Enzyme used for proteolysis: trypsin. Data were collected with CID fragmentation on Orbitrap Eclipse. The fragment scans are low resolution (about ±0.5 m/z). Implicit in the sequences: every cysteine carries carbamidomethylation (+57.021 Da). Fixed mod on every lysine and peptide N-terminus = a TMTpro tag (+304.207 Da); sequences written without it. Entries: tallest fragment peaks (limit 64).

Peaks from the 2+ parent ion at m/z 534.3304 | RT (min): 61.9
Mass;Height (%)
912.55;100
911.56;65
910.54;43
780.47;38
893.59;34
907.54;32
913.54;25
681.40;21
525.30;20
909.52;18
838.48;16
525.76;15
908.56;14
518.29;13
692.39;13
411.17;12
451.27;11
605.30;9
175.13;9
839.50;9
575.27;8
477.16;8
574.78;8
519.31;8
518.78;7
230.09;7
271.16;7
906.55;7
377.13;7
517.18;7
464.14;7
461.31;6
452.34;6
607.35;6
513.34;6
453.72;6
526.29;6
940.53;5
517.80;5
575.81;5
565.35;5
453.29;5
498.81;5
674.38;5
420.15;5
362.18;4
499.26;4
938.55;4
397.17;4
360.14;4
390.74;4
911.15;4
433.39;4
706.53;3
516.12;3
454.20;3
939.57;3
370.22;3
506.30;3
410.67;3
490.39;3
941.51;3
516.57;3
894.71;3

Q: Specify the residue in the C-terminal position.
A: R, arginine.

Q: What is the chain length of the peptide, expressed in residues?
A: Its length is 7 residues.

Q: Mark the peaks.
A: 175.13 y1 +R; 607.35 y5; 706.53 y6 +V; 362.18 b1 +G; 461.31 b2 +V; 518.29 b3 +G; 681.40 b4 +Y; 780.47 b5 +V; 893.59 b6 +L; 271.16 y2-NH3; 370.22 y3-NH3; 433.39 a2; 490.39 a3; 525.30 precursor-H2O 2+; 894.71 b6 iso1

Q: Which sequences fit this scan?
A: GVGYVLR, almost certain, 99%